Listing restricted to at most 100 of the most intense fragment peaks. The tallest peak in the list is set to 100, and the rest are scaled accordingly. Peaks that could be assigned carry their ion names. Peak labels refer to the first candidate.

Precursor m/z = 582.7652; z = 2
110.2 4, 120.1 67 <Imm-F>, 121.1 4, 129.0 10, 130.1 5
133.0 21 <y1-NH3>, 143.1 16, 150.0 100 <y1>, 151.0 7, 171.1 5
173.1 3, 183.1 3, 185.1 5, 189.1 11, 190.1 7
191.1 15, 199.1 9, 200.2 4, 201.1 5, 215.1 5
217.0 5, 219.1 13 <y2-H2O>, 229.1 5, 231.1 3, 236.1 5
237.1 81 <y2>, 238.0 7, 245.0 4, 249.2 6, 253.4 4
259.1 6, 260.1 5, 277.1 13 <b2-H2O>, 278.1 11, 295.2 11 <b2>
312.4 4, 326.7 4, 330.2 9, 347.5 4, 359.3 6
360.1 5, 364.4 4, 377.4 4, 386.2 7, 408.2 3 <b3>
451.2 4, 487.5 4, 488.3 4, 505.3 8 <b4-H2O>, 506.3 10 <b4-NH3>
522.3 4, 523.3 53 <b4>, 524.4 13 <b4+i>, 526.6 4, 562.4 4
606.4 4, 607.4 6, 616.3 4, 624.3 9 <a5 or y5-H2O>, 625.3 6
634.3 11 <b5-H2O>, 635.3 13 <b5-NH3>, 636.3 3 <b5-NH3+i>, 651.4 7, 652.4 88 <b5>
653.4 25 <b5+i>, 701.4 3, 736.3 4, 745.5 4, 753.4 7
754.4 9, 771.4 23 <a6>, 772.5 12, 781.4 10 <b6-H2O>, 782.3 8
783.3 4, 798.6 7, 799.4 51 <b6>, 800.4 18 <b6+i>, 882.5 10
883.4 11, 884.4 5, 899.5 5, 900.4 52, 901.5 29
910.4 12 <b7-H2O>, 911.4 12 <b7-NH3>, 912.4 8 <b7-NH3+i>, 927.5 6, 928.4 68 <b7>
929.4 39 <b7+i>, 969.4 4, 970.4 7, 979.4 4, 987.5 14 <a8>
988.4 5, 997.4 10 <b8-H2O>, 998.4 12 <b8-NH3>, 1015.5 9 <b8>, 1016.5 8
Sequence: QR[Label:13C(6)15N(4)]IDEFESM, 0.99
Mods: a heavy SILAC label on R2
Molecular formula: C42[13C]6H75N9[15N]4O18S
Calculated mass: 1163.5156 Da
Error: +0.2 ppm
Backbone bonds with an ion: 7 of 8
Precursor neutral mass: 1163.516 Da
Residues the ladder does not order: Q1-R2

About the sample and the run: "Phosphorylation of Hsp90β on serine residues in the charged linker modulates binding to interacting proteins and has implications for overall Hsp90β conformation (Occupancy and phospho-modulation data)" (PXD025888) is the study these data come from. This one is from Homo sapiens. MS/MS acquired on Orbitrap Fusion. The fragment scans are low resolution (about ±0.5 m/z).